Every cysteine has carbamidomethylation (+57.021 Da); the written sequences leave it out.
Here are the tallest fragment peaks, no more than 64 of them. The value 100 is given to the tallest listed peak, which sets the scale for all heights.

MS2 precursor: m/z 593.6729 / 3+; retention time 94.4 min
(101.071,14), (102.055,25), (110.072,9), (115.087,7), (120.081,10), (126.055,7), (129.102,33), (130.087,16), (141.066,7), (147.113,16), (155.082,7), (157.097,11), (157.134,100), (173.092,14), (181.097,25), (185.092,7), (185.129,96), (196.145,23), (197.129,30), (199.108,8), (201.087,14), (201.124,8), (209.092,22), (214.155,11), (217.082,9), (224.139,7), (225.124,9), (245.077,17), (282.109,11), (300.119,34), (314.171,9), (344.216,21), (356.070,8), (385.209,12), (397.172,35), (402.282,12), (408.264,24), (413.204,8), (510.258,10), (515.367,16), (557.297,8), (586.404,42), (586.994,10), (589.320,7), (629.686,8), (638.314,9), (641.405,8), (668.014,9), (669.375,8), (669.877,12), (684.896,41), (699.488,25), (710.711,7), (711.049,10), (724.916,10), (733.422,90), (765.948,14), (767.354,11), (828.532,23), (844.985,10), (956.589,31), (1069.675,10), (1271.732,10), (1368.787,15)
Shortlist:
1) LAEPPSDIQEIALRVK | firm
Modified residues: none
Chemical formula: C79H135N21O25
Precursor error: +1.7 ppm
Intensity explained: 66%
Cleavages seen: 12 of 15
Species: Mus musculus
Peak assignments:
- 147.113: y1
- 402.282: y3
- 515.367: y4
- 586.404: y5
- 699.488: y6
- 828.532: y7
- 956.589: y8
- 1069.675: y9
- 1271.732: y11
- 1368.787: y12
- 684.896: y12²⁺
- 733.422: y13²⁺
- 185.129: b2
- 314.171: b3
- 129.102: y1-H2O
- 130.087: y1-NH3
- 724.916: y13-NH3²⁺
- 157.134: a2
- 157.097: internal-PS-CO
- 173.092: internal-AE-CO
- 185.092: internal-PS
- 201.087: internal-AE
- 282.109: internal-PSD-H2O
- 300.119: internal-PSD
- 397.172: internal-PPSD
- 413.204: internal-PSDI
- 510.258: internal-PPSDI
- 638.314: internal-PPSDIQ
- 101.071: imm(Q)
- 102.055: imm(E)

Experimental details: The sample was sourced from Mus musculus. Recorded for this sample: fraction: SAX fraction pH 11. Cleavage enzyme: trypsin. MS/MS fragmentation: HCD.